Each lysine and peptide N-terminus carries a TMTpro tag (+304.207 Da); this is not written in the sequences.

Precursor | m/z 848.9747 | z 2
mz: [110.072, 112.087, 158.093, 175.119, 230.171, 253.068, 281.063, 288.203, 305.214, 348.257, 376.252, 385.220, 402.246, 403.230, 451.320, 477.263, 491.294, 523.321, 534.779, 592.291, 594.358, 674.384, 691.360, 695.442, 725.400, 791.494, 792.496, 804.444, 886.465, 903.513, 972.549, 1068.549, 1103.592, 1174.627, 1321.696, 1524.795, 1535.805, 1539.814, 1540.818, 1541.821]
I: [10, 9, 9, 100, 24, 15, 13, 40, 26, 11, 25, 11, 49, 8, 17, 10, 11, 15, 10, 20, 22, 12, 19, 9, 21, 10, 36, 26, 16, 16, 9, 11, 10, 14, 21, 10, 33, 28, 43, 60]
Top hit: AFAMTNQILVER
Estimated probability: 99%
Close rivals: n/a
Mods: only the fixed ones | Chemical formula: C69[13C]7H126N18[15N]2O21S | Protein match: Carbamoyl-phosphate synthase [ammonia], mitochondrial (Cps1, Q8C196) | Order taken from the database: T5-Q7, V10-E11
Identified fragments: y(1) = 175.119 | y(3) = 403.230 | y(8) = 972.549 | y(9) = 1103.592 | y(10) = 1174.627 | y(11) = 1321.696 | b(1) = 376.252 | b(2) = 523.321 | b(3) = 594.358 | b(4) = 725.400 | b(7) = 1068.549 | y(1)-NH3 = 158.093 | y(3)-H2O = 385.220 | a(1) = 348.257 | imm. R-NH3 = 112.087 | cleaved tag = 305.214

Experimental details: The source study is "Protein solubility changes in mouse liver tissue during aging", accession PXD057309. The sample material stems from Mus musculus. Sample conditions: run type: fraction series; material: liver; fraction: 15. The protease here was trypsin. Instrument: Orbitrap Exploris 480, HCD.